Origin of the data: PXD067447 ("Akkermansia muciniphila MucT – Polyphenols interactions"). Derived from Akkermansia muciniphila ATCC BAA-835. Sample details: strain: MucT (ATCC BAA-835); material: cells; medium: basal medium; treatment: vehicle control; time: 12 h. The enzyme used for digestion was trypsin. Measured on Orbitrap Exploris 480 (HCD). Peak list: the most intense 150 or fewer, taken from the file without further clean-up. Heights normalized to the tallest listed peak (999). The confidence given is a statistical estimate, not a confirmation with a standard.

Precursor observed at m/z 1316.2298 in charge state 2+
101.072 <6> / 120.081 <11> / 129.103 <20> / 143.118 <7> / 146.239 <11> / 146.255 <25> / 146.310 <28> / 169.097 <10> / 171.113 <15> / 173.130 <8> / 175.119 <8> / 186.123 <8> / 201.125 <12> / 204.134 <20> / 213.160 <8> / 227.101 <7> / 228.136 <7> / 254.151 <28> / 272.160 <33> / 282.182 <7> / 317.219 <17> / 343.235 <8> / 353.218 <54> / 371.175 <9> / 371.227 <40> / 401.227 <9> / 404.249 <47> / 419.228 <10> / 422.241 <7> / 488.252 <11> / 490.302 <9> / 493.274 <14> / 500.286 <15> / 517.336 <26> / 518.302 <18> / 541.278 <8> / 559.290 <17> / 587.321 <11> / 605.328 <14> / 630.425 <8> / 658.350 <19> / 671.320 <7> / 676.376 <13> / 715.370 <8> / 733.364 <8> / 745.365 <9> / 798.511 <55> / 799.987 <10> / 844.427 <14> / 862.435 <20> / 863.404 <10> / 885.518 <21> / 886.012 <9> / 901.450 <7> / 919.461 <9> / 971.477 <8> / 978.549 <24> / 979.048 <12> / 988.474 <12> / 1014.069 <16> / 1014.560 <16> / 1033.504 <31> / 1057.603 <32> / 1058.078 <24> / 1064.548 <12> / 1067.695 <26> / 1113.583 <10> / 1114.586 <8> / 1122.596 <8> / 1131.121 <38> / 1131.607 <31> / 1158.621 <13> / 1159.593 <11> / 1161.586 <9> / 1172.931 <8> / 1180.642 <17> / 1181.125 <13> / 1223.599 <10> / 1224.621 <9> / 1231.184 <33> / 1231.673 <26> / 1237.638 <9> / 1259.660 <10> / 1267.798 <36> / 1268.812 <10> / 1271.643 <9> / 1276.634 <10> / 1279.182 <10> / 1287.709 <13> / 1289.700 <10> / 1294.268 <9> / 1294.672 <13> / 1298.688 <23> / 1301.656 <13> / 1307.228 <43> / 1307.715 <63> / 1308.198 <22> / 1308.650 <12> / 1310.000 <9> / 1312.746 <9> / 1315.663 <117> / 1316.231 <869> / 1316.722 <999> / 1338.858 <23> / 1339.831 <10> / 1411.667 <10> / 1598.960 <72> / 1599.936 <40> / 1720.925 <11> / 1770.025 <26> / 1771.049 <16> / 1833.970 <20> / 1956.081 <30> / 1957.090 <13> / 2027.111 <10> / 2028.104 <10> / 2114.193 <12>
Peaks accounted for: F immonium = 120.081, y1-H2O = 129.103, a2 = 143.118, int PA = 169.097, b2 = 171.113, int VT-CO = 173.130, y2-H2O = 186.123, int VT = 201.125, y2 = 204.134, b3-H2O = 254.151, b3 = 272.160, int IPA = 282.182, y3 = 317.219, a4 = 343.235, b4-H2O = 353.218, b4 = 371.227, y4 = 404.249, a5 = 490.302, b5-H2O = 500.286, y5 = 517.336, b5 = 518.302, b6-H2O = 587.321, b6 = 605.328, y6 = 630.425, b7-H2O = 658.350, b7 = 676.376, b8-H2O = 715.370, y8 = 798.511, y15++ = 799.987, b9-H2O = 844.427, b9 = 862.435, y17++ = 885.518, y17++ 13C = 886.012, b10-H2O = 901.450, b10 = 919.461, y19++ = 978.549, y19++ 13C = 979.048, y20++ = 1014.069, b11 = 1033.504, y21++ = 1057.603, b21++ = 1058.078, y10 = 1067.695, y22-NH3++ = 1122.596, y22++ = 1131.121, y23++ = 1180.642, y24++ = 1231.184, y12 = 1267.798, y12 13C = 1268.812, precursor-H2O++ = 1307.228, precursor++ = 1316.231, precursor++ 13C = 1316.722, y13 = 1338.858, y15 = 1598.960, y17 = 1770.025, b18 = 1833.970, y19 = 1956.081, y19 13C = 1957.090, y20 = 2027.111, y20 13C = 2028.104, y21 = 2114.193
Hits:
1) AVTVFSAGEGNPYASIRIPALLSIGK (0.99)
Modifications: none
Calculated mass: 2630.4432 Da
Share of listed intensity explained: 78%
Bonds covered: 18 of 25
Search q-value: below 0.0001
Taxon: Akkermansia muciniphila
Measured neutral mass: 2630.445 Da
Residues whose order the peaks leave open: A1-V2, G8-E9, P12-Y13, S15-I16, R17-I18, P19-A20, G25-K26